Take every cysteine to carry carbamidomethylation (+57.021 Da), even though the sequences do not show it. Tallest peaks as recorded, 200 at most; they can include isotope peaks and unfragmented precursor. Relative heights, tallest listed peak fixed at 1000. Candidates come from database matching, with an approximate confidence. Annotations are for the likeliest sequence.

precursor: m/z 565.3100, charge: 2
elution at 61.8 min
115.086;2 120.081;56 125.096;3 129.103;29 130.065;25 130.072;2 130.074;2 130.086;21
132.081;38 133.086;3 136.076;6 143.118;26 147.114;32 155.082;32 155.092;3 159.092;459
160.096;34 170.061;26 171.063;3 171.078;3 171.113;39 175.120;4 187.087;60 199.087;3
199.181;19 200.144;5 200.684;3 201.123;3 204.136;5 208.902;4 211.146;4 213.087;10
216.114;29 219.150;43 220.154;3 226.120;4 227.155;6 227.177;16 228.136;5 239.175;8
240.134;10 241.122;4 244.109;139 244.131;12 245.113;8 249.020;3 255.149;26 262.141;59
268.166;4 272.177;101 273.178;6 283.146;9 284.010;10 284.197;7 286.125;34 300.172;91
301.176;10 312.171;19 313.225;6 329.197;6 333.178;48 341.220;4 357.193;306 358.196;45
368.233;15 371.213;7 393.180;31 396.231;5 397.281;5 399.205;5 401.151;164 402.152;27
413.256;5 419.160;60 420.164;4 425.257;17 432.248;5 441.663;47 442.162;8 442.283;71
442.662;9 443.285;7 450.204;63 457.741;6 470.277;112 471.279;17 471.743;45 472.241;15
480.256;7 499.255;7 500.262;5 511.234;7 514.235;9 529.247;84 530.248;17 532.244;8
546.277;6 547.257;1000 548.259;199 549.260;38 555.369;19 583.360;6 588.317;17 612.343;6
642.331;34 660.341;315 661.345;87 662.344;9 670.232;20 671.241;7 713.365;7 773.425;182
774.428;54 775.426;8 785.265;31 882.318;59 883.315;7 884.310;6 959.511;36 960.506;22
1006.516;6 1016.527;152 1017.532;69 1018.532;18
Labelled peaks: [(129.103, "y1-H2O"), (130.086, "y1-NH3"), (143.118, "a2"), (147.114, "y1"), (155.082, "int(PG)"), (159.092, "W immonium"), (160.096, "W immonium 13C"), (171.113, "b2"), (199.181, "int(LI-CO)"), (211.146, "int(IP)"), (216.114, "int(GW-CO)"), (227.177, "int(LI)"), (244.109, "int(GW)"), (244.131, "y2-H2O"), (245.113, "int(GW) 13C"), (262.141, "y2"), (268.166, "int(IPG)"), (272.177, "int(WL-CO)"), (273.178, "int(WL-CO) 13C"), (286.125, "int(PGM)"), (300.172, "int(WL)"), (301.176, "int(WL) 13C"), (329.197, "a3"), (357.193, "b3"), (358.196, "b3 13C"), (393.180, "y3"), (399.205, "int(IPGM)"), (401.151, "int(PGMD)"), (402.152, "int(PGMD) 13C"), (413.256, "int(WLI)"), (442.283, "a4"), (443.285, "a4 13C"), (450.204, "y4"), (470.277, "b4"), (471.279, "b4 13C"), (471.743, "y8-NH3²⁺"), (472.241, "y8-NH3²⁺ 13C"), (480.256, "y8²⁺"), (529.247, "y5-H2O"), (530.248, "y5-H2O 13C"), (547.257, "y5"), (548.259, "y5 13C"), (549.260, "y5 13C2"), (555.369, "a5"), (583.360, "b5"), (642.331, "y6-H2O"), (660.341, "y6"), (661.345, "y6 13C"), (662.344, "y6 13C2"), (773.425, "y7"), (774.428, "y7 13C"), (775.426, "y7 13C2"), (959.511, "y8"), (960.506, "y8 13C"), (1016.527, "y9"), (1017.532, "y9 13C"), (1018.532, "y9 13C2")]
First choice: IGWLIPGMDK [99%]
Molecular formula: C53H84N12O13S
Calculated mass: 1128.6002 Da
Matched intensity: 84%
Bond coverage: 9 of 9
Protein: Peptidyl-prolyl cis-trans isomerase FKBP9 (FKBP9, O95302)
Residues: 199-208
Neutral mass: 1128.605 Da
Order not fixed by the main ion series: none

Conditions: The biological material was derived from Homo sapiens. The fragments were produced by HCD.